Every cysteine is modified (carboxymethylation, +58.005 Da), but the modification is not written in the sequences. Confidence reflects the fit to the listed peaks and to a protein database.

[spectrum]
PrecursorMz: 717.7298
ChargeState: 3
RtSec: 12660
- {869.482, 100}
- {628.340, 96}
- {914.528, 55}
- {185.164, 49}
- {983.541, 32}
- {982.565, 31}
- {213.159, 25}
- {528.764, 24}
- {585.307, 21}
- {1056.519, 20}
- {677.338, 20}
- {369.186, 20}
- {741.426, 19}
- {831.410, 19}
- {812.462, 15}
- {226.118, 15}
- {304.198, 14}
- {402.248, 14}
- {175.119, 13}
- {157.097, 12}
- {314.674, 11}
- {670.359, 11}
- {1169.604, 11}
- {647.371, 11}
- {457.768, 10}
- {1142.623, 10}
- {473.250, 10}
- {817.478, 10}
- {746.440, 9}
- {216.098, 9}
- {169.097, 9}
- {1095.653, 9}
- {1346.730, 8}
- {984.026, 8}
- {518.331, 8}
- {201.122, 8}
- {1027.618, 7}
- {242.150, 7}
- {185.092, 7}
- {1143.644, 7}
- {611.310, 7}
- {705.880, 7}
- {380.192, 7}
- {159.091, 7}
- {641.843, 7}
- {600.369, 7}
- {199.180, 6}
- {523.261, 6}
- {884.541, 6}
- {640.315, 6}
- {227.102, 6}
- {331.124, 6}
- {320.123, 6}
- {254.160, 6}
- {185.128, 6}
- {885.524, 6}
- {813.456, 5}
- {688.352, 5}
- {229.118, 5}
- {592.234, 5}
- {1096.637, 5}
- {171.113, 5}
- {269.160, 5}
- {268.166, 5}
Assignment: RPDPGPGPGPQLLGAIPELGGR, confident, 99%
Mods: none; Molecular formula: C95H155N29O28; Calculated mass: 2150.1596 Da; Mass error: +3.7 ppm; Cleavages seen: 13 of 21; Source protein: IQ motif and Sec7 domain ArfGEF 1 (IQSEC1, A0A5F4VRD8); Residues: 67-88; Measured neutral mass: 2150.168 Da
Assignments:
- 171.113: int. LG
- 175.119: y1
- 185.128: int. AI
- 226.118: int. PQ
- 227.102: int. PE
- 242.150: int. QL
- 254.160: b2
- 314.674: y6^2
- 369.186: b3
- 380.192: int. PGPQ
- 402.248: y4
- 523.261: b5
- 528.764: b11^2
- 585.307: b12^2
- 611.310: y6-17
- 628.340: y6
- 641.843: b13^2
- 670.359: b14^2
- 677.338: b7
- 705.880: b15^2
- 741.426: y7
- 812.462: y8
- 831.410: b9
- 869.482: y9
- 982.565: y10
- 1056.519: b11
- 1095.653: y11
- 1169.604: b12

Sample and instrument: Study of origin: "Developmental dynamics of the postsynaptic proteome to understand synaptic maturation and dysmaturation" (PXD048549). Species in the dataset: Callithrix jacchus and Mus musculus. Experimental condition: health: normal; time: adult; extract: postsynaptic density fraction. Protein cleavage by trypsin. Spectra from Q Exactive HF-X, fragmentation method HCD.